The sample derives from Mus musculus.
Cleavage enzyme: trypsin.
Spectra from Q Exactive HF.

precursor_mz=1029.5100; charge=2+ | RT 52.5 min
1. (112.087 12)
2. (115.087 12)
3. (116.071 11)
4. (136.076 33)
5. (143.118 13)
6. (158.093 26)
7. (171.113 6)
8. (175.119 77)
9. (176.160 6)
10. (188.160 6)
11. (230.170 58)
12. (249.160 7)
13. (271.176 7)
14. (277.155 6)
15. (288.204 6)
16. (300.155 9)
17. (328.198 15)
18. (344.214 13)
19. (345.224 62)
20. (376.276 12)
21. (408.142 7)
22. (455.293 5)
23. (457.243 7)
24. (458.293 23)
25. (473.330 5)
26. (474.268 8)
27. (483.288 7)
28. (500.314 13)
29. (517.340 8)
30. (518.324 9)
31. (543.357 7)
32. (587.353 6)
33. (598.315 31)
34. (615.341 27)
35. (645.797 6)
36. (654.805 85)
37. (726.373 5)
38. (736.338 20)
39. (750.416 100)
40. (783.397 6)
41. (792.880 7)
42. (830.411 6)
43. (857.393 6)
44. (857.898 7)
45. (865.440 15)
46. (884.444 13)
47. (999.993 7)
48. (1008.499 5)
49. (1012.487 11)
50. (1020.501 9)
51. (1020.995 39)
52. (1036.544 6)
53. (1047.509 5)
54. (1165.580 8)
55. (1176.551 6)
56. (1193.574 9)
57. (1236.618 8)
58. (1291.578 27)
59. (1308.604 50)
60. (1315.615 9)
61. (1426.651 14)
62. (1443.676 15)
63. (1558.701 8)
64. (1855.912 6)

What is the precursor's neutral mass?
It is 2057.005 Da, since (m/z − 1.00728) × 2 gives that value.

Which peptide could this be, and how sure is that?
[TMT6plex]-NRDQGTYEDYLEGLR 0.99

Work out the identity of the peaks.
750.42  y6
654.81  b9^2+
175.12  y1
345.22  y3
230.17  tag ion
1308.60  b9
1021.00  p-17^2+
136.08  immonium Y
598.32  b3-17
615.34  b3
1291.58  b9-17
158.09  y1-17
736.34  b10^2+
1443.68  y12
865.44  y7
328.20  y3-17
1426.65  y12-17
500.31  b2
344.21  b1
143.12  int GL-28
884.44  b6-17
112.09  immonium R-17
300.16  int LEG
1193.57  b8
1020.50  p-18^2+
1315.62  y11
474.27  y4
1558.70  y13
1165.58  a8
792.88  b11^2+
271.18  y2-17
408.14  int YED
857.90  y14^2+
249.16  int YL-28
483.29  b2-17
457.24  y4-17
587.35  y5
783.40  b5-17
1176.55  b8-17
857.39  b12^2+
288.20  y2
277.16  int YL
171.11  int GL
645.80  b9-18^2+
1047.51  b7-17
726.37  b4-17

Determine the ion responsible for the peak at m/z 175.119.
That peak, m/z 175.119, is y1: the last residue (R), charge 1+.